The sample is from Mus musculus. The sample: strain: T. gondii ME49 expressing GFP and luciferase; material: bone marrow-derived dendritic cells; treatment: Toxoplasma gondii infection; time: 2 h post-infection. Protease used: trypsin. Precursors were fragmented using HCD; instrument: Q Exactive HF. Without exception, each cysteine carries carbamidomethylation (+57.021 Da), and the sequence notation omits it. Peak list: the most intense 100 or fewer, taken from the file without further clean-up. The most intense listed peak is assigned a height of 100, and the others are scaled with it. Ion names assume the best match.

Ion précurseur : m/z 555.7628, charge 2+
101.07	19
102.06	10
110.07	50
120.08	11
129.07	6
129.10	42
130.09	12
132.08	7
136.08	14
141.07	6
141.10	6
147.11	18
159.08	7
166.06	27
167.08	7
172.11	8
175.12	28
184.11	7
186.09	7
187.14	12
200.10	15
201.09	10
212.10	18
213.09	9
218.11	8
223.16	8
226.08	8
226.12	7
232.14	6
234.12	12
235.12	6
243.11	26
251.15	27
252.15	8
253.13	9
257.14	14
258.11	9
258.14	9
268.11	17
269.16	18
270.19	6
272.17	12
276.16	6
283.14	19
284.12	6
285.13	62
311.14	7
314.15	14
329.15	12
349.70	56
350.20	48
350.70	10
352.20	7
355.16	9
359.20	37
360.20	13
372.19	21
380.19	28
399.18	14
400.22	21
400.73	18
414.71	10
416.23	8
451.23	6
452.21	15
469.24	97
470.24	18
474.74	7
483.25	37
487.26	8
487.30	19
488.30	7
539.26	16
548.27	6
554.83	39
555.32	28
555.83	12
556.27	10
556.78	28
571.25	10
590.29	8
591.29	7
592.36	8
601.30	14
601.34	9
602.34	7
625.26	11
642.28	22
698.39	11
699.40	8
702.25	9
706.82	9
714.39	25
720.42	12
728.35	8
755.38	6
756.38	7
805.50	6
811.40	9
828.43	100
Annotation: y2 = 218.11, y4 = 372.19, y5 = 469.24, b2 = 243.11, b3 = 314.15, b5 = 571.25, b6 = 642.28, y2-H2O = 200.10, y2-NH3 = 201.09, y3-NH3 = 258.11, y4-NH3 = 355.16, y5-NH3 = 452.21, b2-NH3 = 226.08, b6-NH3 = 625.26, imm Q = 101.07, imm E = 102.06, y5 isotope = 470.24
First choice: NQAQEAPPGQA
Match confidence: very high
PTMs: none | Molecular formula: C45H71N15O18 | Monoisotopic mass: 1109.5102 Da | Error: +0.8 ppm | Share of listed intensity explained: 19% | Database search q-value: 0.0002 | Protein match: Dipeptidyl peptidase 3 (Dpp3, Q99KK7) | Order not fixed by the main ion series: N1-Q2, Q4-E5, P8-G9, Q10-A11